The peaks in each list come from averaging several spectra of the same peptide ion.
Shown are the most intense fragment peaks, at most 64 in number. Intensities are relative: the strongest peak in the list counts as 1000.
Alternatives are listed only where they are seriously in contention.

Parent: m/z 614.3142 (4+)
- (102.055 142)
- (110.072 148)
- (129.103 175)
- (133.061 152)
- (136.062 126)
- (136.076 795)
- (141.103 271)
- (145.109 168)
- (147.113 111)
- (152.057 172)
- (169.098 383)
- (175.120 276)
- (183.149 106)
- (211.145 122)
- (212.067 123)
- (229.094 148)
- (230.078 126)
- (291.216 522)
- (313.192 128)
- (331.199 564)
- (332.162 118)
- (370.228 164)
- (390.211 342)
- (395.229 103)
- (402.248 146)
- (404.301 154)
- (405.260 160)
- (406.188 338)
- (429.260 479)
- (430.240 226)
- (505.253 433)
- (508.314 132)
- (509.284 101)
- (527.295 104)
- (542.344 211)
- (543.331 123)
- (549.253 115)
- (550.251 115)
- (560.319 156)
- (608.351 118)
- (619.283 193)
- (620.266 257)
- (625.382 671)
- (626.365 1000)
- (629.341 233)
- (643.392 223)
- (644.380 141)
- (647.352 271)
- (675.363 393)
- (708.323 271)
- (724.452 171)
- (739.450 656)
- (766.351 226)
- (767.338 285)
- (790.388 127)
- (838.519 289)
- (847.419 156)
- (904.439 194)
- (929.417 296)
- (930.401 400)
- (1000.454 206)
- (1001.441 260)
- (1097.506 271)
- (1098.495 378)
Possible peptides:
  [+144.1021]-SPPTVLVIC[+57.0215]GPGNNGGDGLVC[+57.0215]AR | 99%
Calculated mass: 2453.2277 Da; Matched intensity: 30%; Cleavages seen: 11 of 22; Order not shown by the fragments: S1-T4, I8-N14, G18-L19, C21-A22
Peak annotations: 626.365 is b(5) | 739.450 is b(6) | 505.253 is y(4) | 675.363 is y(6) | 406.188 is y(3) | 838.519 is b(7) | 175.120 is y(1) | 904.439 is y(9) | 145.109 is tag ion | 847.419 is y(8) | 229.094 is internal-NGG | 508.314 is internal-PPTVL | 790.388 is y(7) | 230.078 is internal-GGD | 608.351 is b(5)-H2O | 527.295 is b(4) | 395.229 is internal-PPTV | 509.284 is b(4)-H2O

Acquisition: This sample is of Plasmodium falciparum origin. Fragmentation by HCD.